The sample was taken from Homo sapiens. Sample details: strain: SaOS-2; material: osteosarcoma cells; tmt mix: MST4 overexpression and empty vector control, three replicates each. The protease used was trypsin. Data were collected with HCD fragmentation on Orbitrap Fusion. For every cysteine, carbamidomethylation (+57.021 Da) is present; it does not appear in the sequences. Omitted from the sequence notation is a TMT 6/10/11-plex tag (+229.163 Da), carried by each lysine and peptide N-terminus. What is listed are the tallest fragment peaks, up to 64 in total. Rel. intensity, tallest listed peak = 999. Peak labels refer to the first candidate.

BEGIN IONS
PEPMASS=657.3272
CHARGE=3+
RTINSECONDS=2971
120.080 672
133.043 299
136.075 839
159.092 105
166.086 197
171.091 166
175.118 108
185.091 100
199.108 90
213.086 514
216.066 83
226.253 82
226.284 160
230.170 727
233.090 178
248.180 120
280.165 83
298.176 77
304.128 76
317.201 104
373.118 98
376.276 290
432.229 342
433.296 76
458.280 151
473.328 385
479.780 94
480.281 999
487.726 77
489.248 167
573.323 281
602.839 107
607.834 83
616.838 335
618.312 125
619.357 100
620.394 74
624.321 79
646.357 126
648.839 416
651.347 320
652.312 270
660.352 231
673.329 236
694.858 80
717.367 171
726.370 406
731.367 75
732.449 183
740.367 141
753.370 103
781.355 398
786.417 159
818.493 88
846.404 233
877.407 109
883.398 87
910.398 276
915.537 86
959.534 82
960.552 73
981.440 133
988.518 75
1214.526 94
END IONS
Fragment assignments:
  166.086 y1 +F
  480.281 b4^2
  573.323 b5^2 +W
  616.838 b6^2 +S
  660.352 b7^2 +S
  740.367 b8^2 +C
  846.404 b10^2 +PD
  607.834 b6-H2O^2
  651.347 b7-H2O^2
  731.367 b8-H2O^2
  373.118 int. CPD
  120.080 imm F
  133.043 imm C(cam)
  159.092 imm W
  230.170 intact tag
Hits: {"EKQDWSSCPDIF": "secure, 99%"}
Molecular formula: C82[13C]8H134N18[15N]2O27S | Mass error: -3.0 ppm | Bond coverage: 7 of 11 | Source protein: Oxysterol-binding protein 1 (OSBP, P22059) | Location: 796-807 | Measured neutral mass: 1968.960 Da